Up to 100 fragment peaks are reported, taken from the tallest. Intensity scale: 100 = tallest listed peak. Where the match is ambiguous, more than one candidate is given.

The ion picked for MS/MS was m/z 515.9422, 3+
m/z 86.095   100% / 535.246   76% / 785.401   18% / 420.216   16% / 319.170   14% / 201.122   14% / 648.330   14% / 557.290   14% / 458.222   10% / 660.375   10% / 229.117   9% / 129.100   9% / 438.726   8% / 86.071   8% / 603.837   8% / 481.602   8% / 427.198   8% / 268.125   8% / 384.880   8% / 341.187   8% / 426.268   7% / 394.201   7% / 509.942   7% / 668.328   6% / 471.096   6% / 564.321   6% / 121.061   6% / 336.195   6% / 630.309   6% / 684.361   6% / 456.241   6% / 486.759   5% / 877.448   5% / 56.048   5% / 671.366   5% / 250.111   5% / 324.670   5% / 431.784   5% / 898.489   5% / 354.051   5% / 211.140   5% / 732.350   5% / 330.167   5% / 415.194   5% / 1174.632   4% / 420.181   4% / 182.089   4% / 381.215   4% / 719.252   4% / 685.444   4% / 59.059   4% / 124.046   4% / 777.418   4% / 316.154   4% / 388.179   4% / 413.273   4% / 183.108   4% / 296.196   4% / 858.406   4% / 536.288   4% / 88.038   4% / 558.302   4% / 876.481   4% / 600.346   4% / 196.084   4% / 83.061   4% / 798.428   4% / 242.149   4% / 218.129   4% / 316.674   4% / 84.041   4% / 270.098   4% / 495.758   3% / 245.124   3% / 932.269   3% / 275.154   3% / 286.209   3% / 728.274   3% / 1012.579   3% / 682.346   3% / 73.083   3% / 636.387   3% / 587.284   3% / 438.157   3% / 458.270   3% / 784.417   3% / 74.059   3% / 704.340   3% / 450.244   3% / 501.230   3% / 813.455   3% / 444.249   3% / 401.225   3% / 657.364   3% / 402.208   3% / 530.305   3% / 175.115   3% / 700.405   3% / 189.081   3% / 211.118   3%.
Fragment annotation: 319.170 (y3), 420.216 (y4), 535.246 (y5), 268.125 (y5++), 648.330 (y6), 324.670 (y6++), 381.215 (y7++), 438.726 (y8++), 330.167 (b3), 458.222 (b4), 557.290 (b5), 785.401 (b7), 898.489 (b8), 245.124 (y2-NH3), 402.208 (y4-H2O), 630.309 (y6-H2O), 316.154 (y6-NH3++), 486.759 (y9-NH3++), 536.288 (y10-NH3++), 74.059 (a1), 509.942 (parent-H2O+++), 201.122 (int. DI-CO), 229.117 (int. DI), 242.149 (int. IQ), 456.241 (int. DIQV), 86.095 (imm L/I), 88.038 (imm D)
Likeliest peptide: TDIQVLDLLDTGSR 99%
PTMs: none; Matched intensity: 53%; Cleavages seen: 9 of 13; Protein match: UspA domain-containing protein (L484_023651, W9RS34); Observed mass: 1544.805 Da; Residues whose order the peaks leave open: T1-I3, G12-R14

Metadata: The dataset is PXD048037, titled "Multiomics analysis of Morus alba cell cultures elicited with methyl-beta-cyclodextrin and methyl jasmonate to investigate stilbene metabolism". Sample species: Morus alba. Conditions of this sample: material: suspension culture cells; extract: total protein, phenol extraction, tryptic digest. Cleavage enzyme: trypsin. Mass spectrometer: 6550 iFunnel Q-TOF LC/MS. Fragmentation method: CID.